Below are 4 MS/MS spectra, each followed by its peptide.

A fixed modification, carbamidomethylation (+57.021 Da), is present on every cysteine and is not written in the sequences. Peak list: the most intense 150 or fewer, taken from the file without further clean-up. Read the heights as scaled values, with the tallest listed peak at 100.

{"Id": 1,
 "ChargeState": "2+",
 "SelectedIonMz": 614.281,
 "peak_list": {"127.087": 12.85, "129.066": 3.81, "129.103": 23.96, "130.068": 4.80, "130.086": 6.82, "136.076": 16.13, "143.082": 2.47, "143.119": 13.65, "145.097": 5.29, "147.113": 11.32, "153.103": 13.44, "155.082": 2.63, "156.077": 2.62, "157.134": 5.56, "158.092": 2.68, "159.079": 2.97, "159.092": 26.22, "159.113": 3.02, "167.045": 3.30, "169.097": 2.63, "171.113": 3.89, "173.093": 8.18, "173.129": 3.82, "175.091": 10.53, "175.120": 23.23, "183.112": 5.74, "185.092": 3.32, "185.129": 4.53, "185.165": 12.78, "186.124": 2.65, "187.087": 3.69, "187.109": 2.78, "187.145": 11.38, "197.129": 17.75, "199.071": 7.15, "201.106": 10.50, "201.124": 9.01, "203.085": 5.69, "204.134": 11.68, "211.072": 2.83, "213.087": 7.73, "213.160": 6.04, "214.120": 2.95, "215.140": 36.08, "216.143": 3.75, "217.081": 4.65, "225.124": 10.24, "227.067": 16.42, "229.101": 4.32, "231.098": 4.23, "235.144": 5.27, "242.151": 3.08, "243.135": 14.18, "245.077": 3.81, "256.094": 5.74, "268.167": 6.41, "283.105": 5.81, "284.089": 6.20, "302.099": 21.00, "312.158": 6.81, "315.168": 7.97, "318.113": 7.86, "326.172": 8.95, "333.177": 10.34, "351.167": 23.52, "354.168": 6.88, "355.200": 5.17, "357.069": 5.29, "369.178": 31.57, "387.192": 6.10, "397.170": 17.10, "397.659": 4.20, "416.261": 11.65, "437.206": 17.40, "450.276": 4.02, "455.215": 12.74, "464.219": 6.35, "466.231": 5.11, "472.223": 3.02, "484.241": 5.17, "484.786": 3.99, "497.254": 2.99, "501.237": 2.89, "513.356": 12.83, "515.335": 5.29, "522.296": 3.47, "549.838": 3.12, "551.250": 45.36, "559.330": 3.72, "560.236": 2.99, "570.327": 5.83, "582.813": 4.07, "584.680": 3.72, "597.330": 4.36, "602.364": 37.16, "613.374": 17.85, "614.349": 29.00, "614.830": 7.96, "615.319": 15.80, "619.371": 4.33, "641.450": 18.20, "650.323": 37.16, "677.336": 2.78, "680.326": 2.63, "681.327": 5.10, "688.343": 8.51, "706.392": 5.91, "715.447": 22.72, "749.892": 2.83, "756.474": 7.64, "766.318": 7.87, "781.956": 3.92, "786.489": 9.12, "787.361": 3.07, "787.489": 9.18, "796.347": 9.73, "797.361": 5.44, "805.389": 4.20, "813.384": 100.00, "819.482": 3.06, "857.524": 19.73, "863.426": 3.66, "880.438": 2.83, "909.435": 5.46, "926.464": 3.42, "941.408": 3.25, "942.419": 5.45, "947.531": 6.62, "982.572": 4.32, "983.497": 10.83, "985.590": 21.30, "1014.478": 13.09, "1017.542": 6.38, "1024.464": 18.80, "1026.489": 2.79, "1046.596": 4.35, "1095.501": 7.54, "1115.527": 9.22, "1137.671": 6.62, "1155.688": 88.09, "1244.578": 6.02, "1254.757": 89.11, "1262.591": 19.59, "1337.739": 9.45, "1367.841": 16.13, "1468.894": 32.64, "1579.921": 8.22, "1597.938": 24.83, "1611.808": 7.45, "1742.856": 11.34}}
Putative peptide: EDGIYVSMEGK - 99%
Annotated peaks:
129.103	y1-H2O
130.086	y1-NH3
136.076	imm(Y)
147.113	y1
186.124	y2-H2O
187.109	y2-NH3
204.134	y2
217.081	a2
227.067	b2-H2O
245.077	b2
284.089	b3-H2O
302.099	b3
315.168	y3-H2O
318.113	internal-MEG
333.177	y3
397.170	b4-H2O
464.219	y4
551.250	y5
560.236	b5-H2O
650.323	y6
796.347	y7-NH3
813.384	y7
909.435	y8-NH3
926.464	y8
983.497	y9

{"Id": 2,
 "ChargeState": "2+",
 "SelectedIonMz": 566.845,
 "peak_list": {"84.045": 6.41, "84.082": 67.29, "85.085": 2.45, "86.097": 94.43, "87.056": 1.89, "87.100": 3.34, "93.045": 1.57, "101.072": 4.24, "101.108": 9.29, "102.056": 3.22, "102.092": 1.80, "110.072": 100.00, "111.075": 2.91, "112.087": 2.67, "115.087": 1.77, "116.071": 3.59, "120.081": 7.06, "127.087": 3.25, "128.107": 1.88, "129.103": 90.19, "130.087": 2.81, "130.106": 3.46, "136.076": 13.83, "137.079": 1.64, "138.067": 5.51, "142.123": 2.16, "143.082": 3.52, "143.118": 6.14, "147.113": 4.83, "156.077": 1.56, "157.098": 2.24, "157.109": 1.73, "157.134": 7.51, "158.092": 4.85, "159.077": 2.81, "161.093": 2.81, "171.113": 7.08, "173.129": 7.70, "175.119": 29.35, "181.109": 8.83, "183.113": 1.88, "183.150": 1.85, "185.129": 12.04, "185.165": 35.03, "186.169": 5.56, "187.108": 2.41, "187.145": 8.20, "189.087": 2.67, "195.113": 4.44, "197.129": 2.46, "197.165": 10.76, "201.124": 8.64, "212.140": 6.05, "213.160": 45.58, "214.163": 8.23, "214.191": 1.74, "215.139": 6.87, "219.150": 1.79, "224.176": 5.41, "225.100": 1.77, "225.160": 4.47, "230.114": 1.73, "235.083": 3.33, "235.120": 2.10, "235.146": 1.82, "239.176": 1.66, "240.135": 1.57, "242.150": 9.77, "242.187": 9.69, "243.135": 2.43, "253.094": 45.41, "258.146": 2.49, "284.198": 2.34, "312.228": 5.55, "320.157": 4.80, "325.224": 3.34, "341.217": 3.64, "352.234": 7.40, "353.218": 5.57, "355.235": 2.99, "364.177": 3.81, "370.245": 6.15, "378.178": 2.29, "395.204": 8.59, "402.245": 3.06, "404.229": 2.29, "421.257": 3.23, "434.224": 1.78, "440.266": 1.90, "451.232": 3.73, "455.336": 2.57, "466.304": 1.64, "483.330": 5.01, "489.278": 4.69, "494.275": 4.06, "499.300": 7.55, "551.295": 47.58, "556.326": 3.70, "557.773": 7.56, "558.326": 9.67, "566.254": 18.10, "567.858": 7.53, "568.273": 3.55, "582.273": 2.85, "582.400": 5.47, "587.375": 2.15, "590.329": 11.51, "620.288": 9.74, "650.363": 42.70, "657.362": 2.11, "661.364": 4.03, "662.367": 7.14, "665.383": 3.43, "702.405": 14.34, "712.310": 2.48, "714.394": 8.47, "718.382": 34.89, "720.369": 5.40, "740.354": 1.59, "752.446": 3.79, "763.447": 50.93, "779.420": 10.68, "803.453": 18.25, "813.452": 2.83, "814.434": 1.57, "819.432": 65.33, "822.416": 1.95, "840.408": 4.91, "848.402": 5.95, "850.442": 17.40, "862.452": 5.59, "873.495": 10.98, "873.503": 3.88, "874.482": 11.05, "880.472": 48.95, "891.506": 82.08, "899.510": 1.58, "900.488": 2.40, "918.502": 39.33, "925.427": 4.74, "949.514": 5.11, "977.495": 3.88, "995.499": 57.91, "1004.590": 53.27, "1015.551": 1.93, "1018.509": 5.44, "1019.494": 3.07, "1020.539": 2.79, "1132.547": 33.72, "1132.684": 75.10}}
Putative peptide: KLQLVGVGYR - 99%
Annotated peaks:
84.045	imm(Q-NH3)
84.082	imm(K-NH3)
85.085	imm(K-NH3) iso1
86.097	imm(L/I)
87.100	imm(L/I) iso1
101.072	imm(Q)
101.108	a1
112.087	imm(R-NH3)
136.076	imm(Y)
137.079	imm(Y) iso1
157.109	y1-H2O
158.092	y1-NH3
175.119	y1
214.191	a2
224.176	b2-H2O
225.160	b2-NH3
242.187	b2
341.217	internal-QLV
352.234	b3-H2O
353.218	b3-NH3
355.235	internal-LQL
370.245	b3
378.178	y3-NH3
395.204	y3
455.336	a4
466.304	b4-NH3
483.330	b4
494.275	y4
551.295	y5
582.400	b5
650.363	y6
763.447	y7
874.482	y8-NH3
891.506	y8
1004.590	y9
1132.684	precursor

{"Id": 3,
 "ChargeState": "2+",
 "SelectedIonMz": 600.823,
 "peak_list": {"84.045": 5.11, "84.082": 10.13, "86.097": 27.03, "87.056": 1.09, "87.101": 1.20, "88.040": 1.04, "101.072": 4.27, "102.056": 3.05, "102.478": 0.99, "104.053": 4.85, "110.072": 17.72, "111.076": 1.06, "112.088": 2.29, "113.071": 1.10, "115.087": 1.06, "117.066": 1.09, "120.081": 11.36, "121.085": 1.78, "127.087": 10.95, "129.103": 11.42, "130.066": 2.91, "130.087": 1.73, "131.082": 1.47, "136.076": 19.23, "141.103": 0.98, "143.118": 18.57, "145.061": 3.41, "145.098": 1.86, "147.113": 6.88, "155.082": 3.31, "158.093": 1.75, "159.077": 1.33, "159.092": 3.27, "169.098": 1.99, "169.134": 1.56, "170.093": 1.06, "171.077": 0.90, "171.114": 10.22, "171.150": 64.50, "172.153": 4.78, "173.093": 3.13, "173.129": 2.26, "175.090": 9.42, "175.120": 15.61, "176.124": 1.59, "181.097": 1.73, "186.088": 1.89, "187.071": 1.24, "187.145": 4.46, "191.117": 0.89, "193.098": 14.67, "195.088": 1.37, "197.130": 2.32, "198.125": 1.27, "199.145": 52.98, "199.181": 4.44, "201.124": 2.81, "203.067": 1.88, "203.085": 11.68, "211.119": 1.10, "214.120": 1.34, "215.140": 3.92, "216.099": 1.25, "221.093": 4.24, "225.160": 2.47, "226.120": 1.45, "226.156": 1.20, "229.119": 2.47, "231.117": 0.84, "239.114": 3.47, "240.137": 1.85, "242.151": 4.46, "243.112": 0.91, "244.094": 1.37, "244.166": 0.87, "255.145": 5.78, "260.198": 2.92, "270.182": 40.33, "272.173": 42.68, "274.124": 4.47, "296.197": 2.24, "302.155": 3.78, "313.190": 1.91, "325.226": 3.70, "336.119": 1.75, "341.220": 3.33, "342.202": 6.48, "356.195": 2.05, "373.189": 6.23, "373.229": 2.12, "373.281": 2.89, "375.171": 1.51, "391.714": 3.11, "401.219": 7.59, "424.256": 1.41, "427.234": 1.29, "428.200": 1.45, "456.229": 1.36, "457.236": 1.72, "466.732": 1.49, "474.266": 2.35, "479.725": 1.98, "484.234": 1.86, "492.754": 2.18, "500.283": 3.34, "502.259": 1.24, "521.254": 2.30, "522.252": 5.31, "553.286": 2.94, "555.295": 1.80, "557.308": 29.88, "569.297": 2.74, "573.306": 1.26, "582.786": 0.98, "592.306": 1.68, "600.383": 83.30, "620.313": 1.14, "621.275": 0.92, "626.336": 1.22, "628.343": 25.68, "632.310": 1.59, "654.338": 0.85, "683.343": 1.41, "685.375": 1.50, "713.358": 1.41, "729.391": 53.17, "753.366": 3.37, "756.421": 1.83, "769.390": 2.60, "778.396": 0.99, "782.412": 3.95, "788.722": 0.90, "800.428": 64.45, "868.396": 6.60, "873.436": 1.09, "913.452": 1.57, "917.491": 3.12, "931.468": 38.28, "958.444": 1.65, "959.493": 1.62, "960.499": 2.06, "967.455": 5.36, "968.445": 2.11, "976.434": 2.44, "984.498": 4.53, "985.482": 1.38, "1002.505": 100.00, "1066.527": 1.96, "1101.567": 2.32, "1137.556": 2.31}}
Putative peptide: VVAMATAGVEPR - 99%
Annotated peaks:
84.045	imm(E-H2O)
102.056	imm(E)
104.053	imm(M)
112.088	imm(R-NH3)
143.118	internal-VA-CO
145.098	internal-AT-CO
155.082	internal-AT-H2O
158.093	y1-NH3
171.114	internal-VA
171.150	a2
172.153	a2 iso1
173.093	internal-AT
175.090	internal-AM-CO
175.120	y1
176.124	y1 iso1
199.145	b2
201.124	internal-VE-CO
203.085	internal-AM
229.119	internal-VE
255.145	y2-NH3
270.182	b3
272.173	y2
274.124	internal-AMA
302.155	internal-VAM
356.195	y7-H2O 2+
373.189	internal-VAMA
373.229	a4
375.171	internal-AMAT
391.714	y8-H2O 2+
401.219	b4
457.236	y9-H2O 2+
492.754	y10-H2O 2+
500.283	y4
555.295	b6-H2O
557.308	y5
573.306	b6
592.306	precursor-NH3 2+
626.336	b7-H2O
628.343	y6
729.391	y7
800.428	b9
913.452	y9-H2O
931.468	y9
984.498	y10-H2O
985.482	y10-NH3
1002.505	y10
1101.567	y11

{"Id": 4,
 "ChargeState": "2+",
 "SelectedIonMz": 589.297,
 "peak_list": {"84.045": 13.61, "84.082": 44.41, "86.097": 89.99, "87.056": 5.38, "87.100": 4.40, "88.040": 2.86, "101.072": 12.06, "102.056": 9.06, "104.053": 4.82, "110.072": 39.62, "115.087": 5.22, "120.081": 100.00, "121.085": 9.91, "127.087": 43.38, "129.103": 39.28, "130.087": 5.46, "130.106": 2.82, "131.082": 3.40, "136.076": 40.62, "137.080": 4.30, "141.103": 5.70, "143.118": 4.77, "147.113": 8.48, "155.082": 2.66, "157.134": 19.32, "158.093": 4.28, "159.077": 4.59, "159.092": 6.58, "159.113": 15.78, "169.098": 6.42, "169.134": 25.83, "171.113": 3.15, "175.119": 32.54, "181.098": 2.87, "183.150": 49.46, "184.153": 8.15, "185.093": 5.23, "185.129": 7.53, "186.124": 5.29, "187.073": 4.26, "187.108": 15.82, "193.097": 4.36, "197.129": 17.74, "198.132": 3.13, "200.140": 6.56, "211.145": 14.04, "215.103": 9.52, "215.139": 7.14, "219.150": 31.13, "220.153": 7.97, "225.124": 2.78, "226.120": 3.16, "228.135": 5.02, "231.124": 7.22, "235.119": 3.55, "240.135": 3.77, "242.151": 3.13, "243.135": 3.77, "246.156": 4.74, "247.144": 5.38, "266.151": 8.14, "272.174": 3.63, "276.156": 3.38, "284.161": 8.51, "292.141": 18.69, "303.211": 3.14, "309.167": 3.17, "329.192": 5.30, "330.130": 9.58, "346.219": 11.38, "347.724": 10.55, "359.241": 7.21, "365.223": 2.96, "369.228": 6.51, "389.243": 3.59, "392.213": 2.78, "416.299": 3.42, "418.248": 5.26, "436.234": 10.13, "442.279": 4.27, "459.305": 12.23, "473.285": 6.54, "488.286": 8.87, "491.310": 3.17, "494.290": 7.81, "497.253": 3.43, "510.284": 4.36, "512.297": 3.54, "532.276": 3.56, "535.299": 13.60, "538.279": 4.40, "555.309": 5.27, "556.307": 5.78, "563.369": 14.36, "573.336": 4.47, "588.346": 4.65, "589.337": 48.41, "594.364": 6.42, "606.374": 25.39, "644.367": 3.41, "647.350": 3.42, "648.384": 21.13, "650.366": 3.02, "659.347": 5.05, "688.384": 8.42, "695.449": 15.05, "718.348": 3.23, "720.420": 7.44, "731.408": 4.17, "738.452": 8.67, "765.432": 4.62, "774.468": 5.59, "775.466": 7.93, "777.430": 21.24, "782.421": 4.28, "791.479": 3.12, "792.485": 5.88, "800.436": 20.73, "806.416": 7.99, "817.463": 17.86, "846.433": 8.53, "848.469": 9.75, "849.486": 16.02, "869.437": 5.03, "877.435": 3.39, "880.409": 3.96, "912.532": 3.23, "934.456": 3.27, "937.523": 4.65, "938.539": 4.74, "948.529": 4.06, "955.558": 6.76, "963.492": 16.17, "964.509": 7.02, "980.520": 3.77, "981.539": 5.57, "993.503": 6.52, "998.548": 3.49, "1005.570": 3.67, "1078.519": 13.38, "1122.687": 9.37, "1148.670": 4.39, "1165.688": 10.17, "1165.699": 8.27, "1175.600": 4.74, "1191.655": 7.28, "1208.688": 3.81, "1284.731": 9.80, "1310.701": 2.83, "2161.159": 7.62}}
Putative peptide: VDDAELVNFR - 99%
Annotated peaks:
84.045	imm(E-H2O)
86.097	imm(L/I)
87.056	imm(N)
87.100	imm(L/I) iso1
88.040	imm(D)
102.056	imm(E)
120.081	imm(F)
121.085	imm(F) iso1
158.093	y1-NH3
175.119	y1
187.108	a2
215.103	b2
330.130	b3
436.234	y3
535.299	y4
648.384	y5
777.430	y6
848.469	y7
963.492	y8
1078.519	y9

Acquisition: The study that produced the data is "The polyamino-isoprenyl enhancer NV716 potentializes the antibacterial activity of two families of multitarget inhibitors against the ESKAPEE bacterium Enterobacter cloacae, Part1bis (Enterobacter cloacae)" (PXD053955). The origin of the sample is Enterobacter cloacae. Digestion of the proteins employed trypsin. The instrument used was Q Exactive Plus. Fragments with a clear isotope pattern were recalculated as singly charged ions.